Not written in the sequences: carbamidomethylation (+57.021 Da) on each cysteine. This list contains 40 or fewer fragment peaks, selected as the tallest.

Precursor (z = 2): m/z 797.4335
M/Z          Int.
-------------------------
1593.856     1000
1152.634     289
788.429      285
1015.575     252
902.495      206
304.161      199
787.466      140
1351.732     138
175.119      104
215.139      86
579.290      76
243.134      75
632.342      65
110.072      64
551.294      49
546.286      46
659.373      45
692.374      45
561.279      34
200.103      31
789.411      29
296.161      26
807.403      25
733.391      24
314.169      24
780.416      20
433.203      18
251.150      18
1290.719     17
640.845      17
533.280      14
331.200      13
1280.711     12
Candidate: ELAQHIDKLLEER, confident, 99%
Modifications: none
Cleavages seen: 11 of 12
From protein: ABC transporter, ATP-binding protein (NVIE_2925, A0A060HVQ6)
Residues: 232-244
Organism: Nitrososphaera viennensis
Order taken from the database: E1-L2
Annotation: 175.119 is y1, 304.161 is y2, 433.203 is y3, 546.286 is y4, 659.373 is y5, 787.466 is y6, 902.495 is y7, 1015.575 is y8, 1152.634 is y9, 1280.711 is y10, 640.845 is y10²⁺, 1351.732 is y11, 243.134 is b2, 314.169 is b3, 579.290 is b5, 692.374 is b6, 807.403 is b7, 1290.719 is b11, 632.342 is y10-NH3²⁺, 296.161 is b3-H2O, 561.279 is b5-H2O, 215.139 is a2, 551.294 is a5, 788.429 is prec-H2O²⁺, 1593.856 is prec, 200.103 is int AQ, 251.150 is int HI, 110.072 is imm(H)

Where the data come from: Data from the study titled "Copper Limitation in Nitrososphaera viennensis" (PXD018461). The sample derives from Nitrososphaera viennensis EN76. Digestion enzyme: trypsin. Analysis was carried out on Q Exactive Plus. Multiply charged fragments may be listed at their singly charged m/z, since the data were charge-deconvoluted.